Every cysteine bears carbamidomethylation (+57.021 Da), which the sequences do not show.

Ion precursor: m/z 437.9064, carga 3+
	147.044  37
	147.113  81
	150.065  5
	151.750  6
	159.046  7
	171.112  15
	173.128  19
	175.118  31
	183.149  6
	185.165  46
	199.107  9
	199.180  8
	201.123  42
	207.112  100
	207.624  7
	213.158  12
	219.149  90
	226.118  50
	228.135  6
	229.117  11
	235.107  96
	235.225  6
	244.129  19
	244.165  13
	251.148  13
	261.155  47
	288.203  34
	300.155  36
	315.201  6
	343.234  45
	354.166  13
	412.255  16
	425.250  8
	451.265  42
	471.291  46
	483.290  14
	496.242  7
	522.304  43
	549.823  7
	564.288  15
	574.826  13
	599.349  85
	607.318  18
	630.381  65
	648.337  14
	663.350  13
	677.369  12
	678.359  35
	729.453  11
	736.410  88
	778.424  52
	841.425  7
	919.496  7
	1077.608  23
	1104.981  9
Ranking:
1. YADLIHGAPINK (prob. 99%)
Mods: none
Formula: C60H94N16O17
Theoretical neutral mass: 1310.6983 Da
Error: -0.7 ppm
Intensity explained: 45%
Backbone bonds with an ion: 8 of 11
Source protein: Structural maintenance of chromosomes protein 1 (him-1, O01789)
Residues whose order the peaks leave open: D3-L4, G7-A8, P9-I10
Interpreted peaks:
147.113: y1
207.112: a2
226.118: int GAP
235.107: b2
244.129: y2-NH3
261.155: y2
300.155: int ADL
425.250: y8++
471.291: y4
574.826: y11++
599.349: y6
736.410: y7
841.425: b8
1077.608: y10

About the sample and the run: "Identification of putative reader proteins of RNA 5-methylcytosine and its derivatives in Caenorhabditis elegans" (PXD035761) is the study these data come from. The biological material was derived from Caenorhabditis elegans. Conditions of this sample: material: whole worm lysate, RNA bait pulldown; time: gravid adult; medium: NGM plates with E. coli HB101. The digestion used trypsin. Instrument used: Q Exactive. Fragment peaks have been charge-reduced to 1+ wherever their charge could be determined.